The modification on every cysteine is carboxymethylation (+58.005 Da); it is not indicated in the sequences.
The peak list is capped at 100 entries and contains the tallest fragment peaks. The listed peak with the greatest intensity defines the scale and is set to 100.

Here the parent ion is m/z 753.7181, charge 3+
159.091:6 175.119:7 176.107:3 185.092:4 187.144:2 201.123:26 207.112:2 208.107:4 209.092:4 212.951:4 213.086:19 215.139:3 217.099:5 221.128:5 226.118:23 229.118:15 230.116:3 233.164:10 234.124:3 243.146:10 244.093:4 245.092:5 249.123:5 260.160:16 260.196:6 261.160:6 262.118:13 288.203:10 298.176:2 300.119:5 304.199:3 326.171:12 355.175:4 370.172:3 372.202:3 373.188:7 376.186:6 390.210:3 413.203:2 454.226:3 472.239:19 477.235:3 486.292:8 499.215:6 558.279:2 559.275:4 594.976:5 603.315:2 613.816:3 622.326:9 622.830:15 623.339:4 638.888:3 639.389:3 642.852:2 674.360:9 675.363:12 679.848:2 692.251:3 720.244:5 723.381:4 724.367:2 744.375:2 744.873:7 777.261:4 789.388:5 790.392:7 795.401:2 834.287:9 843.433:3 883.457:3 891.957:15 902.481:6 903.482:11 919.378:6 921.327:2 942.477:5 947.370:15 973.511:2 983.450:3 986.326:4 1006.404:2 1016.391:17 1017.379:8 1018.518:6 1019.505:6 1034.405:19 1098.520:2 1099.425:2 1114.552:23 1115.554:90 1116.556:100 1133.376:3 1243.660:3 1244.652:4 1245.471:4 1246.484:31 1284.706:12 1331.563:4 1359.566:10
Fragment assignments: 201.123 a2 | 229.118 b2 | 260.196 y2 | 376.186 b3 | 477.235 b4 | 486.292 y4 | 642.852 y11²⁺ | 843.433 y15²⁺ | 891.957 y16²⁺ | 942.477 y17²⁺ | 973.511 y8 | 1284.706 y11
Peptide: DIFTPSGQEPTLTEKEPELK - 0.90
Chemical formula: C100H159N23O36
Precursor error: +0.3 ppm
Matched intensity: 12%
Cleavages seen: 8 of 19
Source protein: Microtubule-associated protein (MAP2, A0A2R8P7U8)
Protein positions: 586-605
Measured neutral mass: 2258.132 Da
Order not fixed by the main ion series: D1-I2, S6-E9, P10-L12, T13-E16, P17-E18, L19-K20

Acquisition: Organisms in this study: Callithrix jacchus and Mus musculus. Recorded for this sample: health: normal; time: adult; extract: postsynaptic density fraction. Protease for the digest: trypsin. Mass spectrometer: Q Exactive HF-X. Fragmentation method: HCD.